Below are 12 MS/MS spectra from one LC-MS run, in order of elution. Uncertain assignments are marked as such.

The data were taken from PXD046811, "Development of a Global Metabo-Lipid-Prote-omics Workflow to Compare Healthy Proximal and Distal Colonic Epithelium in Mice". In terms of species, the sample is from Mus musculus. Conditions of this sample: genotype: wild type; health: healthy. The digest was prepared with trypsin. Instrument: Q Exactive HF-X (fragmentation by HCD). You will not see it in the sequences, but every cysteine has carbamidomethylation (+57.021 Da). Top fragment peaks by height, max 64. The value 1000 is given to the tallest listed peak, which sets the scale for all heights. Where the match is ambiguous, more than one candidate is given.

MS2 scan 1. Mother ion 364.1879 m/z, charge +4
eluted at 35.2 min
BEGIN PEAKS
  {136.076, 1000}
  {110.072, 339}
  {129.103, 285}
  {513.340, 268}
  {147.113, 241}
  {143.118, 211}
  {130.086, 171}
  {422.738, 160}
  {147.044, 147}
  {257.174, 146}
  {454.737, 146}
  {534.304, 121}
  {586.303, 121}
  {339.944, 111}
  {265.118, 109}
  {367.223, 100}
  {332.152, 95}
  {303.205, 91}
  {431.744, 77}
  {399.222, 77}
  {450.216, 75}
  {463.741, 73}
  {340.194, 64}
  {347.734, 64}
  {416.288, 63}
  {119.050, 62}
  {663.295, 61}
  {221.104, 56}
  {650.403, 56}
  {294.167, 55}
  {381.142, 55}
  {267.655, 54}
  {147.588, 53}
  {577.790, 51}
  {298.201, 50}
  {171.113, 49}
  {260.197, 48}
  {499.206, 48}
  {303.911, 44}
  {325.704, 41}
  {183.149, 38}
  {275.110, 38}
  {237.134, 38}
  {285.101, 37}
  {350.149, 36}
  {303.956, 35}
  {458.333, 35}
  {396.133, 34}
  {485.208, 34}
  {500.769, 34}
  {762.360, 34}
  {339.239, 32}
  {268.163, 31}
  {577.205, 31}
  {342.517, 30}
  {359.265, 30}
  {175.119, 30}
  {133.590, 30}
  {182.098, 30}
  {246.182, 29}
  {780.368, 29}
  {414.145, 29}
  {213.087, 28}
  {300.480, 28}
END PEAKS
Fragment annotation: 175.119 y1 +R; 110.072 imm. H
Call: TRDGLTPLHCGAR (toss-up, 45%)
Likely also present: YEM[+15.9949]HPLGVK, charge 3, m/z 363.85; its peaks: 147.113 y1; 246.182 y2; 303.205 y3; 416.288 y4; 513.340 y5; 577.205 b4; 650.403 y6

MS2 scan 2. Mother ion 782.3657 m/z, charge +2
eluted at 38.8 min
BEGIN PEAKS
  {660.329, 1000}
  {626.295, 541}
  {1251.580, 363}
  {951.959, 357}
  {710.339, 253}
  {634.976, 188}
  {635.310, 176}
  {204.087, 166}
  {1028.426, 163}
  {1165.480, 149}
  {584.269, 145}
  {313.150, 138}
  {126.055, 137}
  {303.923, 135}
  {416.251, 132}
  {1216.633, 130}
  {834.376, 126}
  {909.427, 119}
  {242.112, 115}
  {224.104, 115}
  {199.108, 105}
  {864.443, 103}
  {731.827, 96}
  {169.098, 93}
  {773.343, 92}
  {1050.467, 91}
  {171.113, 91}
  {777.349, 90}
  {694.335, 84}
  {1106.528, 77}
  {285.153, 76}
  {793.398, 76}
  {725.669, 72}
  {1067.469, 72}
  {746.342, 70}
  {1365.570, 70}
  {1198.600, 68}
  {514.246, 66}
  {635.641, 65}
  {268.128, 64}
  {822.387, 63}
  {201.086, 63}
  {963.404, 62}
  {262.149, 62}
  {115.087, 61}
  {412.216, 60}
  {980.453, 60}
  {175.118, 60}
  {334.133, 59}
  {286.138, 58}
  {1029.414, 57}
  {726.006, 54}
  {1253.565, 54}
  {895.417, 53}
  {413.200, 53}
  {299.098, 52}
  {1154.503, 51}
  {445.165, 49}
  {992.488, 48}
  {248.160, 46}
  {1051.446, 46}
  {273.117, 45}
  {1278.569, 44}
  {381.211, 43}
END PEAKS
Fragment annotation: 175.118 y1 +R; 262.149 y2 +S; 822.387 y8; 909.427 y9 +S; 980.453 y10 +A; 1251.580 y13 +PSS; 626.295 y13^2+; 710.339 y15^2+ +PA; 242.112 b3 +GSP; 313.150 b4 +A; 584.269 b7 +PSS; 1050.467 y11-NH3; 224.104 b3-H2O; 285.153 a4
Call: GSPAPSSASSSASDLSR (near certain, 99%)
Elemental formula: C61H102N20O28

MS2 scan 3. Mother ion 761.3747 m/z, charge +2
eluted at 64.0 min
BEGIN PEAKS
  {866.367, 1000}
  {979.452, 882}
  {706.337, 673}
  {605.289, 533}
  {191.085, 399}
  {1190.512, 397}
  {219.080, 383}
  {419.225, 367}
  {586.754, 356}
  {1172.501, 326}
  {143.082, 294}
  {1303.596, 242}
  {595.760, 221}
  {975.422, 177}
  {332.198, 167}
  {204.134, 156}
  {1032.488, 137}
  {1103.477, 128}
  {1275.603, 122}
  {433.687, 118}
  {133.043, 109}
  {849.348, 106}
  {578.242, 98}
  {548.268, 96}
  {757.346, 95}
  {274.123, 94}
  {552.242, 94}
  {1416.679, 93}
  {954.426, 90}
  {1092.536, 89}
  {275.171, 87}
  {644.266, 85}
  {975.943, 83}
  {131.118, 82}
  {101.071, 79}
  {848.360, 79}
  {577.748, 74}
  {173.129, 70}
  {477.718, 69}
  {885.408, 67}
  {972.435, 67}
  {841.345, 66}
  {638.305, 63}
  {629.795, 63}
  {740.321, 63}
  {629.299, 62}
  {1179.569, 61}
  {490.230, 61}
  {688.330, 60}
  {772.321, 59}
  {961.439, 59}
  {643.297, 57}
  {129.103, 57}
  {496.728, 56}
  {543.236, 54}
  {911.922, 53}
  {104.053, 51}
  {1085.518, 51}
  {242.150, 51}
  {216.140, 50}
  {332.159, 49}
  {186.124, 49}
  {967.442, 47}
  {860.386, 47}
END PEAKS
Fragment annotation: 204.134 y2 +GK; 275.171 y3 +A; 419.225 y5 +SG; 548.268 y6 +E; 605.289 y7 +G; 129.103 y1-H2O; 186.124 y2-H2O; 101.071 imm. Q; 104.053 imm. M
Call: RDQAVM[+15.9949]ISGESGAGK (likely, 80%)

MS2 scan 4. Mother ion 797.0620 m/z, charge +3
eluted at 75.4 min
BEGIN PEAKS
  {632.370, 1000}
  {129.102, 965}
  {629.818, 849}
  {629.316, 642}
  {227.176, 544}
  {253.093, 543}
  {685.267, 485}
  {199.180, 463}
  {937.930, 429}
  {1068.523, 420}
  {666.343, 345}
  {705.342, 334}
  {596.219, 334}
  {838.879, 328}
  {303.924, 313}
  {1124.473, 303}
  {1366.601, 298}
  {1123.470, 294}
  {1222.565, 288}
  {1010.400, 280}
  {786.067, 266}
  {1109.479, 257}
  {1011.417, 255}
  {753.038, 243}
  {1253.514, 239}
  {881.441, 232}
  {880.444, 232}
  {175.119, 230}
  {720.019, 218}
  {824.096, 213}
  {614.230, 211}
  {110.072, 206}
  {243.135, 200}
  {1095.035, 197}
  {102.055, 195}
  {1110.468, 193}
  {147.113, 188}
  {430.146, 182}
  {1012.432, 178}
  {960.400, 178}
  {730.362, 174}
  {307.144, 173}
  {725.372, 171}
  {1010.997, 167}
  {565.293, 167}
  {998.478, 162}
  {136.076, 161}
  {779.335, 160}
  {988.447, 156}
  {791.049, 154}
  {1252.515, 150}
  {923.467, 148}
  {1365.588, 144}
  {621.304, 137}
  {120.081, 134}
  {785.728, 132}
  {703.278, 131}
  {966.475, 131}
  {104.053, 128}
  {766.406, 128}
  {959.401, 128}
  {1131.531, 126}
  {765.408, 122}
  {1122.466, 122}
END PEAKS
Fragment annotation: 175.119 y1 +R; 779.335 y6; 838.879 y15^2+; 937.930 y17^2+ +PT; 988.447 y18^2+ +T; 791.049 precursor-H2O^3+; 102.055 imm. E; 104.053 imm. M; 110.072 imm. H; 120.081 imm. F
Call: KLTATPTPLGGMTGFHMQTEDR (toss-up, 60%)

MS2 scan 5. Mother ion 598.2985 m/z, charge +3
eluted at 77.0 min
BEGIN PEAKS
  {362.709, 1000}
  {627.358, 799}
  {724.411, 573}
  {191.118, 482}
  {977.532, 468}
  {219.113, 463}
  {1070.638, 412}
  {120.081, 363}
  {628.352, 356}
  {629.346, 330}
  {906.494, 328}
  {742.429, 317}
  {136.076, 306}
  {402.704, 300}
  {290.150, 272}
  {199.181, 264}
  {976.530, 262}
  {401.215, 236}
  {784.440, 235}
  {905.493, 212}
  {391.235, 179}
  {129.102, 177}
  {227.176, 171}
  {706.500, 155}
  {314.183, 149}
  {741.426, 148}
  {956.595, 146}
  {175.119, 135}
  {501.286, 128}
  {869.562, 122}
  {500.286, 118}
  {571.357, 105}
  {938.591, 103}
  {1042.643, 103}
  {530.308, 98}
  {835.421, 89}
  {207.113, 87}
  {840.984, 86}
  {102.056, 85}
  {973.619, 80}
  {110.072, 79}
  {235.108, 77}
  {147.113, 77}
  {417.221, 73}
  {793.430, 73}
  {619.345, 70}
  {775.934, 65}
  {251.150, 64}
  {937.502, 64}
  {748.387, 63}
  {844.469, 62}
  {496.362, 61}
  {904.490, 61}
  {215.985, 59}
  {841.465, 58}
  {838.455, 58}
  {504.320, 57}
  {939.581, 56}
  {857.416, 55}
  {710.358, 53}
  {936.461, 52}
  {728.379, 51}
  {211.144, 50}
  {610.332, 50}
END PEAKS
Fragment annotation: 147.113 y1 +K; 391.235 y3 +PF; 504.320 y4 +L; 619.345 y5 +D; 748.387 y6 +E; 835.421 y7 +S; 936.461 y8 +T; 728.379 b7; 857.416 b8 +E; 129.102 y1-H2O; 710.358 b7-H2O; 102.056 imm. E; 110.072 imm. H; 120.081 imm. F
Call: ALHSFTAETSEDLPFK (very likely, 90%)
Elemental formula: C81H121N19O27
Likely also present: ILIRPLYSNPPLNGAR, charge 3, m/z 598.69; its peaks: 175.119 y1; 227.176 b2; 417.221 y4; 496.362 b4; 530.308 y5; 627.358 y6; 706.500 b6; 724.411 y7; 838.455 y8; 869.562 b7; 956.595 b8; 1070.638 b9

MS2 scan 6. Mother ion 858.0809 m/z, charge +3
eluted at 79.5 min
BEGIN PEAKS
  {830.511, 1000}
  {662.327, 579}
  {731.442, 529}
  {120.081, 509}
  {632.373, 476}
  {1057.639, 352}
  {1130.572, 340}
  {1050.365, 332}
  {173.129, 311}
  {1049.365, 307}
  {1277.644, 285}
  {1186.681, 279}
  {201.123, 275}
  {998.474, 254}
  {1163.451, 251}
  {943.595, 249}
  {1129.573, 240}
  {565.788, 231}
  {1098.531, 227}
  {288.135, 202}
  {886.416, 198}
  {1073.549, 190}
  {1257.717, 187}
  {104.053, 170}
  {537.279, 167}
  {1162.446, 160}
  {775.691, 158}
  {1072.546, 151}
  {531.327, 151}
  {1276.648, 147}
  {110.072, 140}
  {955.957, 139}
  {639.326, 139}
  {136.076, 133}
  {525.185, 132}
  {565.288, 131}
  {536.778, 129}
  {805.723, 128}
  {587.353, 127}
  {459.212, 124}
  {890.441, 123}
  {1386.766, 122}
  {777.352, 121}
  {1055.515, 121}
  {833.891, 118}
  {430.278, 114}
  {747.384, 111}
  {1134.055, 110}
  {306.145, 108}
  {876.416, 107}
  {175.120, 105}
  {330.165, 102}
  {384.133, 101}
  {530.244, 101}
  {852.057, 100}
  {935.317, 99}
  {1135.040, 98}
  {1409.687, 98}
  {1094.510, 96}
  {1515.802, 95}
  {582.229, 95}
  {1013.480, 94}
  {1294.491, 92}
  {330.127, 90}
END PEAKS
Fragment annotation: 175.120 y1 +R; 662.327 y5; 777.352 y6 +D; 876.416 y7 +V; 1013.480 y8 +H; 833.891 y13^2+; 890.441 y14^2+ +L; 998.474 y16^2+ +SE; 1098.531 y18^2+ +SL; 1134.055 y19^2+ +A; 306.145 b3 +GTF; 955.957 b17^2+; 288.135 b3-H2O; 330.165 int. LSE; 110.072 imm. H; 120.081 imm. F
Call: GTFASLSELHCDKLHVDPENFR (very likely, 90%)
Elemental formula: C112H170N32O36S
Likely also present: DMHGDSEYNIMFGPDICGPGTKK, charge 3, m/z 857.05; its peaks: 384.133 b3; 587.353 y6; 747.384 y7; 935.317 b8; 1049.365 b9; 1072.546 y10; 1129.573 y11; 1162.446 b10

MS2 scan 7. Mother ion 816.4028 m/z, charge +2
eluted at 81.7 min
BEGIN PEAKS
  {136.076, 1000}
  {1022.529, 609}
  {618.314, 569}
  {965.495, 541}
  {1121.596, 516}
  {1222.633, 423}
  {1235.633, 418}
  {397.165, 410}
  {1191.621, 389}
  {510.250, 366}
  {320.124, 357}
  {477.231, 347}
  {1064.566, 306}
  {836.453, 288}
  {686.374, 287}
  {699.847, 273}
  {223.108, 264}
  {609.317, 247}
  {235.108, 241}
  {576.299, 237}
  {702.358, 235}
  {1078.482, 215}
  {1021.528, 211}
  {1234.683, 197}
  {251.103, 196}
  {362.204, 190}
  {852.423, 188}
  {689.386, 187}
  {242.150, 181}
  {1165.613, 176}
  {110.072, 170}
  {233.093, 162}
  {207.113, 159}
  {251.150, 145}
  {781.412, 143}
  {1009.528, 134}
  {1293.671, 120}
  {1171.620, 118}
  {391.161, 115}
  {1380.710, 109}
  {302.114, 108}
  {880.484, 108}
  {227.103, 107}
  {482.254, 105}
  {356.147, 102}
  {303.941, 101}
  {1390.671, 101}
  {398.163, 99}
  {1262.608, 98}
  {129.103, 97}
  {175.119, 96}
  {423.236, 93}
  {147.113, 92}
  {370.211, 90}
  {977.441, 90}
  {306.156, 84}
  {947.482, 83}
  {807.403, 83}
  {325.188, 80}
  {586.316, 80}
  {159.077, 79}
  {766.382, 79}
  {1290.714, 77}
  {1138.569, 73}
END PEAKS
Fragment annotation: 175.119 y1 +R; 306.156 y2 +M; 977.441 y8; 1078.482 y9 +T; 1262.608 y11 +AL; 1390.671 y12 +Q; 242.150 b2 +LQ; 370.211 b3 +Q; 423.236 b4-H2O; 807.403 precursor-H2O^2+
Call: LQQALTDAENEIMR (likely, 75%)
Likely also present: VCHLVGINVTDFTR, charge 2, m/z 815.92; its peaks: 397.165 b3; 510.250 b4; 609.317 b5; 852.423 y7; 1022.529 y9; 1121.596 y10; 1234.683 y11

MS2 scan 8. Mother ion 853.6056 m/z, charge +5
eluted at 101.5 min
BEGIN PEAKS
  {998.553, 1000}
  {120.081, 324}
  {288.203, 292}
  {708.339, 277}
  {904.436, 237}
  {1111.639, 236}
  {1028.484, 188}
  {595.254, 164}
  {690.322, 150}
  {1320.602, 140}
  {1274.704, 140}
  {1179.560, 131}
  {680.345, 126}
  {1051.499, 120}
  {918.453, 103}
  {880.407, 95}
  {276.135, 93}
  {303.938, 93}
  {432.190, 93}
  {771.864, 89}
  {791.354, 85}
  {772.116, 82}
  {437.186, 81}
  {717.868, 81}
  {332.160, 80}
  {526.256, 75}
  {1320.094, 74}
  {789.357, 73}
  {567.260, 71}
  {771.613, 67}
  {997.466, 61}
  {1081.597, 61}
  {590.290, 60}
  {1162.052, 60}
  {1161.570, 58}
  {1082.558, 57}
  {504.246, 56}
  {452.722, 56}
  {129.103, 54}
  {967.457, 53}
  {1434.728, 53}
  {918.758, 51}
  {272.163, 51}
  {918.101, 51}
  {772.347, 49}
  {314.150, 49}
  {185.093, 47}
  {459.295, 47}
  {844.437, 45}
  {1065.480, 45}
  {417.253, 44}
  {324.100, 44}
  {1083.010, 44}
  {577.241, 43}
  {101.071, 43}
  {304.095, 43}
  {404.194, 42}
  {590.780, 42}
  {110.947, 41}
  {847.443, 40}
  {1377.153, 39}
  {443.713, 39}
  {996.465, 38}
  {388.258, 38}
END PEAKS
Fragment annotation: 288.203 y2 +IR; 918.758 y24^3+; 791.354 b6; 904.436 b7 +L; 452.722 b7^2+; 1051.499 b8 +F; 526.256 b8^2+; 1179.560 b9 +Q; 590.290 b9^2+; 967.457 b25^3+; 443.713 b7-H2O^2+; 1161.570 b9-H2O; 314.150 int. PSF-H2O; 332.160 int. PSF; 101.071 imm. Q; 120.081 imm. F
Call: FRCPETLFQPSFIGMESAGIHETTYNSIMKCDIDIR (toss-up, 60%)

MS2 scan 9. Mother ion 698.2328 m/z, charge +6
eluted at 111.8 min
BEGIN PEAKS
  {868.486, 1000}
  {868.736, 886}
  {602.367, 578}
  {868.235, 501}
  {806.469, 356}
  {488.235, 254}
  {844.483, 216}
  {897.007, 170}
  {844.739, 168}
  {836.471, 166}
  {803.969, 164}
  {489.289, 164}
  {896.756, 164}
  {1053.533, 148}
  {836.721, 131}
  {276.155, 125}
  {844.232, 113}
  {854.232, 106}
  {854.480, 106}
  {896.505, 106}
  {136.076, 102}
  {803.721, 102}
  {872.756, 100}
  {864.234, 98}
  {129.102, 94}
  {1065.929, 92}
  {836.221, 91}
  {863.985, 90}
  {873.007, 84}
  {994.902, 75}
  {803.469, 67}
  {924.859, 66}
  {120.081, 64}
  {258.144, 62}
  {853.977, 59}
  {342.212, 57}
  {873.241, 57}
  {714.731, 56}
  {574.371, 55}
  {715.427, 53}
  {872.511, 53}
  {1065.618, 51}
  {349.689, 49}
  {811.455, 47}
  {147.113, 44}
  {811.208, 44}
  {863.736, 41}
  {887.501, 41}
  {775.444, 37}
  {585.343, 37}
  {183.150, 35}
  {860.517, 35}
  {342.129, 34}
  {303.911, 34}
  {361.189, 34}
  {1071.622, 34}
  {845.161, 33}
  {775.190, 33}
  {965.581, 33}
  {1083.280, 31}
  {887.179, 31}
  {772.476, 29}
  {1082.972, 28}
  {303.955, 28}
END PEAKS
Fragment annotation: 147.113 y1 +K; 276.155 y2 +E; 488.235 y4 +PD; 349.689 y6^2+ +PL; 811.455 y7 +I; 806.469 y21^3+; 342.212 b3 +KNV; 602.367 b5 +FI; 772.476 b7 +IG; 129.102 y1-H2O; 258.144 y2-H2O; 585.343 b5-NH3; 574.371 a5; 342.129 int. PDE; 361.189 int. NVF; 120.081 imm. F; 136.076 imm. Y
Call: KNVFIIGATNRPDIIDPAILRPGRLDQLIYIPLPDEK (very likely, 90%)
Elemental formula: C192H315N51O53

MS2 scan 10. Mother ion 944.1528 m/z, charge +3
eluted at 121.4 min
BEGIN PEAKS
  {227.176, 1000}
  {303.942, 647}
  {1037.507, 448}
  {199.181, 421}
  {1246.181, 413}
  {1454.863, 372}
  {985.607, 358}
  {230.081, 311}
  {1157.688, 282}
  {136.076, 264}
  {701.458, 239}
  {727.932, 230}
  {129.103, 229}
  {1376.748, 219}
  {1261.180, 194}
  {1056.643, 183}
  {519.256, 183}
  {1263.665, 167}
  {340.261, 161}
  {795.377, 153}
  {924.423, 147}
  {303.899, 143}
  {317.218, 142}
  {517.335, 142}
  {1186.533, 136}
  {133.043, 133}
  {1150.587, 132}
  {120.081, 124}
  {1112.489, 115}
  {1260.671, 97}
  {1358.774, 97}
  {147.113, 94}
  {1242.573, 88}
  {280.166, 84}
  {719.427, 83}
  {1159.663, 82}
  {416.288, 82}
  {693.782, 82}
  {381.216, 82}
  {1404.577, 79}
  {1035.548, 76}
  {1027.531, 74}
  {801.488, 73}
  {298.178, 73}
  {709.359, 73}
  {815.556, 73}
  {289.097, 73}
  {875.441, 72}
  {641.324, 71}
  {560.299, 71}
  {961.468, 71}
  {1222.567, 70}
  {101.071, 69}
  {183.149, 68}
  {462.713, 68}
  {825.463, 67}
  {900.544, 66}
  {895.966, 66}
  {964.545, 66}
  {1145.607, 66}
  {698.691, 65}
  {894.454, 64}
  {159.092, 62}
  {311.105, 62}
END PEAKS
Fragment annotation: 147.113 y1 +K; 801.488 y7; 900.544 y8 +V; 1358.774 y12; 1159.663 y20^2+; 1260.671 y22^2+ +DS; 311.105 b2 +YM[+15.9949]; 129.103 y1-H2O; 101.071 imm. Q; 136.076 imm. Y; 1261.180 y22^2+ isotope
Call: YM[+15.9949]DSYDIVLVKEESLEVVNSILQK (very likely, 90%)
Elemental formula: C126H204N28O43S
Likely also present: LLLPFADQHVEIPSLTAGNIALTVGLK, charge 3, m/z 944.21; its peaks: 227.176 b2; 317.218 y3; 340.261 b3; 416.288 y4; 517.335 y5; 701.458 y7; 985.607 y10; 1056.643 y11; 1157.688 y12; 1454.863 y15

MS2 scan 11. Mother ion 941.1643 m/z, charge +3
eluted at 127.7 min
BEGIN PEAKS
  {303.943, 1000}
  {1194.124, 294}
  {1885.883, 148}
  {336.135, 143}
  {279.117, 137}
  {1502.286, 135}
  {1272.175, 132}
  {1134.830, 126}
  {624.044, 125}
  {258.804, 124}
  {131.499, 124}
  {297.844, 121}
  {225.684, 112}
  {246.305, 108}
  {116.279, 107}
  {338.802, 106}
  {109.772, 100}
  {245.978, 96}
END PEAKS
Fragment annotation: 1194.124 y22^2+; 1272.175 y24^2+ +GV; 279.117 b2 +MF; 336.135 b3 +G
Call: MFGVPVVVAVNVFKTDTDAELDLVSR (toss-up, 60%)

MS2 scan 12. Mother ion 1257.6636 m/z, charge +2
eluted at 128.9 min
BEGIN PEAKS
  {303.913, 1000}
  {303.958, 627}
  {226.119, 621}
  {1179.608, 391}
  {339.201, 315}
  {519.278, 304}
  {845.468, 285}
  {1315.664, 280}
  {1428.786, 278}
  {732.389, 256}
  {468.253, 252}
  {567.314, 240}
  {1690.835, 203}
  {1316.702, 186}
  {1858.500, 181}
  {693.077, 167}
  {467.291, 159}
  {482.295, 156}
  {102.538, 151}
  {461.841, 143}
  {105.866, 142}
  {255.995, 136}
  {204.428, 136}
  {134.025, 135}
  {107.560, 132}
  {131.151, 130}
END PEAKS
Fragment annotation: 519.278 y5; 732.389 y7 +NV; 845.468 y8 +L; 1315.664 y13; 1428.786 y14 +I; 1690.835 y16 +FD; 1179.608 y22^2+; 339.201 int. PQI; 567.314 int. PQIEV
Call: GVPQIEVTFDIDANGILNVSAVDK (very likely, 90%)
Elemental formula: C111H180N28O38